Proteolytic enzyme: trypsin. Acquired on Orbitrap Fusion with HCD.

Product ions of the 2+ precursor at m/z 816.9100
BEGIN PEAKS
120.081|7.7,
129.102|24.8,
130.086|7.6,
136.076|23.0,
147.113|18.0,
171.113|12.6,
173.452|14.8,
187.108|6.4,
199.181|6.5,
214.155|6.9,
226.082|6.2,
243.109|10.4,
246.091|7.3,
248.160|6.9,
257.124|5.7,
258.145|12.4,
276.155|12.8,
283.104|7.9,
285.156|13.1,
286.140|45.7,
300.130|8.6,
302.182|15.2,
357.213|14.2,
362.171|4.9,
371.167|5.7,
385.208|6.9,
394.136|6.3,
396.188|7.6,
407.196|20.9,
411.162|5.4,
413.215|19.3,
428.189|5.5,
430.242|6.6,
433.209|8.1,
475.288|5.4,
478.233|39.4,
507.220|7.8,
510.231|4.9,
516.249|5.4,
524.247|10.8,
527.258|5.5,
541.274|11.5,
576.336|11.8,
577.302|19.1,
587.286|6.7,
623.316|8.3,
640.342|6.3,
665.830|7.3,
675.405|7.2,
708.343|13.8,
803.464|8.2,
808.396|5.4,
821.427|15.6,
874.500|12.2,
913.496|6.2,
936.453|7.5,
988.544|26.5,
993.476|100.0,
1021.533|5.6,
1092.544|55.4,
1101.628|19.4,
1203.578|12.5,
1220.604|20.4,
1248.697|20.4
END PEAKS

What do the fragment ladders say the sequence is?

The precursor at m/z 816.9100, charge 2+, has a neutral mass of 1631.805 Da.

y-ion series, C-terminus onward, starting at 19.018 (water plus a proton):
y1 147.113: +128.095 = K
y2 276.155: +129.042 = E
y3 407.196: +131.041 = M
y4 478.233: +71.037 = A
y5 577.302: +99.069 = V
y6 708.343: +131.041 = M
y7 821.427: +113.084 = L/I
y8 936.453: +115.026 = D
y9 993.476: +57.023 = G
y10 1092.544: +99.068 = V
y11 1220.604: +128.060 = Q
Taking the last y ion from MH+ leaves 412.21 = a gap, left open

b fragments, read from the N-terminus, starting with one proton (1.007):
b2 171.113: +170.106 = maybe A + V, or G + L/I; order not shown
b3 285.156: +114.043 = N
b4 413.215: +128.059 = Q
b5 541.274: +128.059 = Q
b6 640.342: +99.068 = V

Combined: [170.106]NQQVGDLMVAMEK. These steps give only the mass of each gap. L = Leu or Ile.

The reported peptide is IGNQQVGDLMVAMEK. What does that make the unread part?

170.106 Da is IG, whose residues add up to 170.106.
Whole peptide: calculated 1631.801 Da, measured 1631.805.

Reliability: 99%
Peaks accounted for:
ion	m/z
y9+	993.48
y10+	1092.54
y4+	478.23
y1-H2O+	129.10
y3+	407.20
y11+	1220.60
b4+	413.22
y5+	577.30
y1+	147.11
y7+	821.43
y6+	708.34
b3+	285.16
y2+	276.16
b2+	171.11
y11-NH3+	1203.58
y2-H2O+	258.15
b5+	541.27
b5-NH3+	524.25
internal NQ	243.11
internal GNQ	300.13
b6-NH3+	623.32
b4-NH3+	396.19
y1-NH3+	130.09
y8+	936.45
y12-H2O++	665.83
b6+	640.34
internal NQQ	371.17
internal QQ	257.12
internal GNQQ	428.19
precursor-NH3++	808.40
Probably co-isolated: VADVFLNAQVTNITK (2+, m/z 816.95): y2+ 248.16, b3+ 286.14, b4+ 385.21, y4+ 475.29, y5+ 576.34, y6+ 675.41, y7+ 803.46, y8+ 874.50, y9+ 988.54, y10+ 1101.63, y11+ 1248.70